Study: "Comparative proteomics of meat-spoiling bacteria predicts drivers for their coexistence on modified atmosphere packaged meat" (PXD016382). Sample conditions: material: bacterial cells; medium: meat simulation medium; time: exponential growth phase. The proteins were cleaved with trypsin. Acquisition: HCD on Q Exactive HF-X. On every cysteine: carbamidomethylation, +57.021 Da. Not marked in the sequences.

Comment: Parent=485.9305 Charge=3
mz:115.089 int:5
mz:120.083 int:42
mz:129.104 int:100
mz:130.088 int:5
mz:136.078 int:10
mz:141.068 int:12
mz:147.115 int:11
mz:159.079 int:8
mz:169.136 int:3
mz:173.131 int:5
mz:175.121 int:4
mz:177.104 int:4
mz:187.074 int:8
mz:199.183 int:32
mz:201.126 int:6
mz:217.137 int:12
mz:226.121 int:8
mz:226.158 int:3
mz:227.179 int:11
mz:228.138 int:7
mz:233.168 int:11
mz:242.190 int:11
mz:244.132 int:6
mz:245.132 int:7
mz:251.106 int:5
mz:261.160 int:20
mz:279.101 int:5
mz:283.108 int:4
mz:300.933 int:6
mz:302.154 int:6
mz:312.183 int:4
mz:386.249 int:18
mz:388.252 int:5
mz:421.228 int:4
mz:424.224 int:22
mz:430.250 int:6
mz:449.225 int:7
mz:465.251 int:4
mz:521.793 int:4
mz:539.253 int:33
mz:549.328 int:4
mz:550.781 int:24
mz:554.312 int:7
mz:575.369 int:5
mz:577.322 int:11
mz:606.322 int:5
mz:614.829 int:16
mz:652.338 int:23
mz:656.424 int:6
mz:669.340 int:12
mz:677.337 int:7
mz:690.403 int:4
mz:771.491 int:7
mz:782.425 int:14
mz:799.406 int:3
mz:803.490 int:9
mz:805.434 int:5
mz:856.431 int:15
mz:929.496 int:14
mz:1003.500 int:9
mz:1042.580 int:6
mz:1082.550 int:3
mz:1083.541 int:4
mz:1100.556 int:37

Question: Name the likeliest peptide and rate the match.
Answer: ADGGILFLDEIHR
Confidence: firm

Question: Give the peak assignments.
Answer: y1 (175.121) | y2 (312.183) | y4 (554.312) | y5 (669.340) | y6 (782.425) | y7 (929.496) | y7 2+ (465.251) | y8 (1042.580) | y8 2+ (521.793) | b2 (187.074) | b4-H2O (283.108) | a2 (159.079) | imm(F) (120.083)

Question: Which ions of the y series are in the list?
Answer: y1, y2, y4, y5, y6, y7 and y8.

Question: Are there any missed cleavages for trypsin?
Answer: Zero missed sites.

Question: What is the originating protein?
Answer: Sigma 54-interacting transcriptional regulator (RAK27_08320, A0AAW9JYE9, Carnobacterium maltaromaticum), residues 163 to 175.

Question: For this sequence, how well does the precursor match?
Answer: We calculate m/z 485.9245, so the error is +12.3 ppm.